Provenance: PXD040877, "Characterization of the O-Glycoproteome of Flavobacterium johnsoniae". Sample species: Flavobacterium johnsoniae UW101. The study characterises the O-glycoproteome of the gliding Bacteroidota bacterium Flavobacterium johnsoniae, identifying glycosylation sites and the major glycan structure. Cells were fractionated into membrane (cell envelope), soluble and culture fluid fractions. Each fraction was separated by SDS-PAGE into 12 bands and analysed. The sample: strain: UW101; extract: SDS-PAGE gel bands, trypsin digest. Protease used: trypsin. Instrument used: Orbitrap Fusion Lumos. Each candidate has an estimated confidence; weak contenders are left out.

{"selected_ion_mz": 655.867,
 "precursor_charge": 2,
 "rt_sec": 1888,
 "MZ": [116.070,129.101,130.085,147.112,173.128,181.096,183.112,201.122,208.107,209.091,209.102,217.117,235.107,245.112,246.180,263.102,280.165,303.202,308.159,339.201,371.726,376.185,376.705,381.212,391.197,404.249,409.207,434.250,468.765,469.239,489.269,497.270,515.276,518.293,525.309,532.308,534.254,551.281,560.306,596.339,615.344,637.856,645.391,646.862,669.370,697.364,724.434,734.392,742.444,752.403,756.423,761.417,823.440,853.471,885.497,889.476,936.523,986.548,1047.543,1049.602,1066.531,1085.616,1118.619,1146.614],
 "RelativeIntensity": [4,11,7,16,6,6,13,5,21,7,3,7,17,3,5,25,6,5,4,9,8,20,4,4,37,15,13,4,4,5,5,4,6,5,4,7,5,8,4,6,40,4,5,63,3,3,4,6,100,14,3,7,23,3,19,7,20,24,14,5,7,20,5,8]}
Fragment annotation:
129.101,y1-H2O
130.085,y1-NH3
147.112,y1
173.128,int(VT-CO)
183.112,int(VT-H2O)
201.122,int(VT)
208.107,b2-H2O
209.091,b2-NH3
217.117,int(TE[Methyl]-CO)
245.112,int(TE[Methyl])
246.180,y2
303.202,y3
308.159,b3-NH3
339.201,int(PLQ)
371.726,y7 2+
404.249,y4
409.207,b4-NH3
434.250,y8-H2O 2+
497.270,int(PLQTG)
515.276,y5-NH3
532.308,y5
551.281,b5-H2O
596.339,int(PLQTGV)
645.391,y6
646.862,precursor-H2O 2+
724.434,y7-H2O
742.444,y7
761.417,b7-H2O
885.497,y8
889.476,b8-H2O
986.548,y9
1047.543,b10-H2O
1085.616,y10
1146.614,b11-H2O
Best candidate: QPVTE[Methyl]PLQTGVK, 90%
Elemental formula: C58H99N15O19
Theoretical neutral mass: 1309.7242 Da
Cleavages seen: 10 of 11
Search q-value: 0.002
Protein: ATP synthase subunit alpha (atpA, A5FL34)
Protein positions: 142-153
Taxon: Flavobacterium johnsoniae
Stretches of unproven order: Q1-P2